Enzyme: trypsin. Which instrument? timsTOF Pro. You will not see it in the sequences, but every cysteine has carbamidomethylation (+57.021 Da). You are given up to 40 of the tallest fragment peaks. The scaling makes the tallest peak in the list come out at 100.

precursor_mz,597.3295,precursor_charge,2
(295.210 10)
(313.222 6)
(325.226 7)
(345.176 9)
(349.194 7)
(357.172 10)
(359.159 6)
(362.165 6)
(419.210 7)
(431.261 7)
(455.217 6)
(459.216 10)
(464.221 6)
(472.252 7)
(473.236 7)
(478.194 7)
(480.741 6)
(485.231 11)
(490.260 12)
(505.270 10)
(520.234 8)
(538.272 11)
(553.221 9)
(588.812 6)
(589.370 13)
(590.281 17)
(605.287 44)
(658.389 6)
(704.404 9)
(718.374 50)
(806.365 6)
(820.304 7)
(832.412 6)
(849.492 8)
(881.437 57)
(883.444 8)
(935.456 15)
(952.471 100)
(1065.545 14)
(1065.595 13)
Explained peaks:
490.260  y4
605.287  y5
718.374  y6
881.437  y7
952.471  y8
1065.545  y9
313.222  b3
589.370  b5
704.404  b6
345.176  y3-NH3
472.252  y4-H2O
473.236  y4-NH3
935.456  y8-NH3
295.210  b3-H2O
588.812  parent-NH3++
485.231  internal IDQQ
Top candidate: KLAYIDQQSK
Probability correct: 99%
Mods: none | Calculated monoisotopic mass: 1192.6452 Da | Measured neutral mass: 1192.644 Da